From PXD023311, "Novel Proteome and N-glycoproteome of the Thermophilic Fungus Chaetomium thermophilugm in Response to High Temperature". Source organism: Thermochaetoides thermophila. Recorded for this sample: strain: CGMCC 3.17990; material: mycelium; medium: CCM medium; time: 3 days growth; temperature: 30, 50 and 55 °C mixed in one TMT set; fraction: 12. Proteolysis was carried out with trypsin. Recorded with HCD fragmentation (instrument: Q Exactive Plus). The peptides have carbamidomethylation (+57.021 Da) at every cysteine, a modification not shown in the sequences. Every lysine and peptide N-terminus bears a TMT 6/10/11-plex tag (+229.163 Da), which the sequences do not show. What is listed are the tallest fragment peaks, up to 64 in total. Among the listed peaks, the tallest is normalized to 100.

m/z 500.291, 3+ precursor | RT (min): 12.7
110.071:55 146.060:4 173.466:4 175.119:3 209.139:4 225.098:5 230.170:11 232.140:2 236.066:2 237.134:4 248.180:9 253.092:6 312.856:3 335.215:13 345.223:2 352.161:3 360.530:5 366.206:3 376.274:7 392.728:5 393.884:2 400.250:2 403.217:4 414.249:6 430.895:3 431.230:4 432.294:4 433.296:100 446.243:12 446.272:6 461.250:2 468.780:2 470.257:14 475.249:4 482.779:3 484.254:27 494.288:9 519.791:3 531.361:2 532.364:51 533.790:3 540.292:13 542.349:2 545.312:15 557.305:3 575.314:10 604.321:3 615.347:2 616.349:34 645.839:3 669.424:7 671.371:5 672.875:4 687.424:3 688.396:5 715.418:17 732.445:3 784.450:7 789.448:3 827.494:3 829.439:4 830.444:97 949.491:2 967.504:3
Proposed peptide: TDVAVDHVGK
Estimated probability: 99%
Formula: C60[13C]8H113N15[15N]2O20; Calculated mass: 1497.8557 Da; Cleavages seen: 8 of 9; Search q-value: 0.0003; Protein's organism: Chaetomium thermophilum; Residues the ladder does not order: T1-D2
Matched peaks:
110.071 55 imm(H)
146.060 4 ?
173.466 4 ?
175.119 3 ?
209.139 4 int(HV-CO)
225.098 5 int(DH-CO)
230.170 11 whole tag
232.140 2 ?
236.066 2 ?
237.134 4 int(HV)
248.180 9 ?
253.092 6 int(DH)
312.856 3 ?
335.215 13 y4^2+
345.223 2 ?
352.161 3 int(VDH)
360.530 5 ?
366.206 3 ?
376.274 7 y1
392.728 5 y5^2+
393.884 2 ?
400.250 2 ?
403.217 4 ?
414.249 6 ?
430.895 3 ?
431.230 4 ?
432.294 4 ?
433.296 100 y2
446.243 12 b2
446.272 6 ?
461.250 2 ?
468.780 2 y7-H2O^2+
470.257 14 ?
475.249 4 b7-H2O^2+
482.779 3 ?
484.254 27 b7^2+
494.288 9 prec-H2O^3+
519.791 3 ?
531.361 2 ?
532.364 51 y3
533.790 3 b8^2+
540.292 13 ?
542.349 2 ?
545.312 15 b3
557.305 3 ?
575.314 10 ?
604.321 3 ?
615.347 2 ?
616.349 34 b4
645.839 3 ?
669.424 7 y4
671.371 5 ?
672.875 4 ?
687.424 3 a5
688.396 5 ?
715.418 17 b5
732.445 3 ?
784.450 7 y5
789.448 3 ?
827.494 3 ?
829.439 4 ?
830.444 97 b6
949.491 2 b7-H2O
967.504 3 b7